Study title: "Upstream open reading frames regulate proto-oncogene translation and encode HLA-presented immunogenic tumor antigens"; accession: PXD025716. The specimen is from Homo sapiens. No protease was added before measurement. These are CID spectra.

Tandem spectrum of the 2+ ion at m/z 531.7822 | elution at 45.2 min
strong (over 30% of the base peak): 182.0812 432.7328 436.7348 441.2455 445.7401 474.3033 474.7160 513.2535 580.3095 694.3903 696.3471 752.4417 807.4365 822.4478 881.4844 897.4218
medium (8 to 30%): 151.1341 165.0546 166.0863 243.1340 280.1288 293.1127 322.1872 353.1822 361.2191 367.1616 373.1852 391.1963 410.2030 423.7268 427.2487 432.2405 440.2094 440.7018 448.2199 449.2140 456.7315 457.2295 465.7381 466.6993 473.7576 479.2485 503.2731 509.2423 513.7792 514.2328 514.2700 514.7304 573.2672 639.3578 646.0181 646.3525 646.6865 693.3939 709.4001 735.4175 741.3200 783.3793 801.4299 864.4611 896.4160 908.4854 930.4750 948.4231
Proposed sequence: GPTNLRIEY
Probability correct: 0.99
Chemical formula: C47H75N13O15; Error: -0.7 ppm; Explained intensity: 36%; Bond coverage: 8 of 8; Species: Homo sapiens; Measured neutral mass: 1061.550 Da
Fragment ions: b(8) at 881.4844 | b(8)^2 at 441.2455 | y(7)-18^2 at 445.7401 | y(4) at 580.3095 | b(7) at 752.4417 | y(6) at 807.4365 | y(1) at 182.0812 | b(8)-17^2 at 432.7328 | y(2)-18 at 293.1127 | b(6) at 639.3578 | y(5) at 693.3939 | b(8)-18^2 at 432.2405 | y(7) at 908.4854 | b(8)-17 at 864.4611 | y(8)^2 at 503.2731 | b(7)-17 at 735.4175
Probably co-isolated: AHIPNYSNF, 2+, precursor 531.75. Ions: y(1) at 166.0863 | y(2) at 280.1288 | b(3) at 322.1872 | y(3) at 367.1616 | b(6) at 696.3471 | y(6) at 741.3200 | b(7) at 783.3793 | b(8) at 897.4218